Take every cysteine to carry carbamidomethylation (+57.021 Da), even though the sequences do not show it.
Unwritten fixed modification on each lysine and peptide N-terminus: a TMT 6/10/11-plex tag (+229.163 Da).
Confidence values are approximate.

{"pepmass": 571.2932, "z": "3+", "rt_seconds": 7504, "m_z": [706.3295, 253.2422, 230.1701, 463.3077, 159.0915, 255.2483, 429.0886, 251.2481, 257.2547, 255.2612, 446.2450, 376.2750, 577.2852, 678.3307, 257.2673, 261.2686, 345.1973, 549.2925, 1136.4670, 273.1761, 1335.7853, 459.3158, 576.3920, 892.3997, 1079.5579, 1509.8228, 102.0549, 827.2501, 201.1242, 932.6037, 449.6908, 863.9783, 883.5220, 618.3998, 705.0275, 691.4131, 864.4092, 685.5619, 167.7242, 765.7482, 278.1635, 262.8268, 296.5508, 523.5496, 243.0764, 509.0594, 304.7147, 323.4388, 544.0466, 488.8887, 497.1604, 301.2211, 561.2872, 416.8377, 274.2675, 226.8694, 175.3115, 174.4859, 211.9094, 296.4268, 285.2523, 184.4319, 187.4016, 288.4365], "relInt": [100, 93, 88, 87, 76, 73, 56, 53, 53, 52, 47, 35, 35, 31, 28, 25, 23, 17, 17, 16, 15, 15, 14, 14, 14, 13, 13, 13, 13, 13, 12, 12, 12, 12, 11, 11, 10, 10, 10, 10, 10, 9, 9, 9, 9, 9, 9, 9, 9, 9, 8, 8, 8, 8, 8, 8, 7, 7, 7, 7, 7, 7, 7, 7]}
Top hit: DTMEWEDLSK (confidence 99%)
Modifications: only the fixed ones
Formula: C69[13C]8H120N14[15N]2O25S
Calculated monoisotopic mass: 1710.8540 Da
Precursor mass error: +2.2 ppm
Share of listed intensity explained: 43%
Cleavages seen: 9 of 9
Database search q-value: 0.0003
Protein match: aromatase (A0A3Q2D765)
Residues: 359-368
Species: Cyprinodon variegatus
Neutral mass: 1710.858 Da
Residues whose order the peaks leave open: none
Labelled peaks:
ion	m/z
y1	376.2750
y2	463.3077
y3	576.3920
y4	691.4131
b1	345.1973
b2	446.2450
b3	577.2852
b4	706.3295
b5	892.3997
b7	1136.4670
a3	549.2925
a4	678.3307
a5	864.4092
Imm-E	102.0549
Imm-W	159.0915
cleaved tag	230.1701

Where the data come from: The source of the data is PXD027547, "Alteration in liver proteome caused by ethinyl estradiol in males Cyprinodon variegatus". Origin (species): Cyprinodon variegatus. Recorded for this sample: run type: fraction series; material: liver; sex: male; TMT mix: 5 ethinyl estradiol 100 ng/L pools and 5 solvent control (DMSO) pools; time: 7 days exposure. Peptides were produced with trypsin as the protease. Recorded on LTQ Orbitrap Elite.